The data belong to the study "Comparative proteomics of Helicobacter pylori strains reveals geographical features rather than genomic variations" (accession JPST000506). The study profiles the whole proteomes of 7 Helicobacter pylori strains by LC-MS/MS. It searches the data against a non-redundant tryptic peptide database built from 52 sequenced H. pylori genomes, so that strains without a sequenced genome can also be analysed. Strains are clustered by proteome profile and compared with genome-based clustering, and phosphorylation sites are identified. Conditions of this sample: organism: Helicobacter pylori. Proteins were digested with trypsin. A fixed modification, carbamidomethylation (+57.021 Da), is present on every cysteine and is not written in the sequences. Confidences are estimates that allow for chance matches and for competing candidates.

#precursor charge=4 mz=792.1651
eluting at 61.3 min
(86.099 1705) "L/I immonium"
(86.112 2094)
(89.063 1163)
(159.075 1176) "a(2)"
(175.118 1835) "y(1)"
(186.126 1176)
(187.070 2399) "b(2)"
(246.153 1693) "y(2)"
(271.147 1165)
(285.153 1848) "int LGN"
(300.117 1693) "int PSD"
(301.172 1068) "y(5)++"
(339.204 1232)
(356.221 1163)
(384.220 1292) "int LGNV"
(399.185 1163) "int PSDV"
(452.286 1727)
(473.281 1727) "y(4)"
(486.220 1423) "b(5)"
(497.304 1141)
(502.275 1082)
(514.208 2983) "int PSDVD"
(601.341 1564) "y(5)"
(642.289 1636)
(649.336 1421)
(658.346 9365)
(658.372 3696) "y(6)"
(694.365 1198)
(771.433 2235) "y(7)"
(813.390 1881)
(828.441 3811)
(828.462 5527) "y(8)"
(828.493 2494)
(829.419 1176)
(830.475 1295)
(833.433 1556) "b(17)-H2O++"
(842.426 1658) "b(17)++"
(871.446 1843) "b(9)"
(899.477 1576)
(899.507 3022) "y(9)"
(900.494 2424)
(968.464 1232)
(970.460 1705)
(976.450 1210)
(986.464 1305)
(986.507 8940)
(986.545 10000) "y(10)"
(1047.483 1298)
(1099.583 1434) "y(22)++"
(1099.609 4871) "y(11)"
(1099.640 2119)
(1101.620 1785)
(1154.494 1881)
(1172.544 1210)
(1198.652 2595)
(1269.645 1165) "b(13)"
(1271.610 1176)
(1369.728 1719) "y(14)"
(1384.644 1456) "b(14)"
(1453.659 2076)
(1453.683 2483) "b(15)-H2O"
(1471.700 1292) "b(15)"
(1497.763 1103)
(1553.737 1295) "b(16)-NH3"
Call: DALN[+0.9840]ASGLKPSDVDSVILGNVLSAGLGQNIAR
Confidence: fairly confident
Other candidates: nothing close
Modified residues: deamidation on N4
Formula: C135H229N39O48
Precursor error: -11.5 ppm
Bonds covered: 19 of 31
From protein: Acetyl-CoA C-acetyltransferase (F7218_07425, A0A7K1P1U1)
Location: 36-67
Measured neutral mass: 3164.631 Da
Residues the ladder does not order: D1-A2, L3-A5, S6-K9, S11-V13, V16-I17, G19-V21, N29-I30